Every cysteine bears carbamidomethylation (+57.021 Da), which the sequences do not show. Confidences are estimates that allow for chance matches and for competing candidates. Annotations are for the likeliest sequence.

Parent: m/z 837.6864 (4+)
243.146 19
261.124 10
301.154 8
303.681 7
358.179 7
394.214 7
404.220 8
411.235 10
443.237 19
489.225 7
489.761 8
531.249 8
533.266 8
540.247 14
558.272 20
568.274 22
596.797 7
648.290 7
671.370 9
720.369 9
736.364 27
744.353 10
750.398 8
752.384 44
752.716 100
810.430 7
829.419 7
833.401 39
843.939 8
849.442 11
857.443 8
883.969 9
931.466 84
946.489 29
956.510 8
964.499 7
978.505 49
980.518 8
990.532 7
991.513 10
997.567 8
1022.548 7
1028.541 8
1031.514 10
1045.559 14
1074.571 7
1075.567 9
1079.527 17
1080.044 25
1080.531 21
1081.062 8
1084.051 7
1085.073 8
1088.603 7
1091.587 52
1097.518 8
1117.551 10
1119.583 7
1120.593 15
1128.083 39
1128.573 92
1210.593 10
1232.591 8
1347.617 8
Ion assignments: 404.220 [y4], 533.266 [y5], 648.290 [y6], 833.401 [y8], 946.489 [y9], 1045.559 [y10], 1080.531 [y20²⁺], 243.146 [b2], 411.235 [b4], 750.398 [b7], 978.505 [b9], 489.761 [b9²⁺], 1091.587 [b10], 1028.541 [y10-NH3], 394.214 [b4-NH3], 1074.571 [b10-NH3], 301.154 [GKD internal], 358.179 [PPY internal], 568.274 [PQNLD internal], 1075.567 [b10-NH3 M+1]
Candidate sequences:
* NKPAPQNLDIPPYM(+15.99)FTSATSLVIGKDEKGEA (90%)
Theoretical neutral mass: 3346.6755 Da
Precursor error: +12.2 ppm
Matched intensity: 31%
Observed mass: 3346.716 Da

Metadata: The sample is from Burkholderia sp. H5.7(2011). Cell pellets lysed in SDS buffer with freeze-thaw and bead beating; SDS-PAGE lanes cut into four sections, in-gel trypsin digestion; nanoLC C18 60 min gradient, Q Exactive HF data-dependent MS/MS; three technical replicates. Sample details: strain: SRS-46; genome: SAMN08567954; material: cells; treatment: uranyl nitrate; dose: 1000 µM uranium; time: 1 day; medium: 4 M medium with 0.04% yeast extract. Proteins were subjected to digestion with trypsin.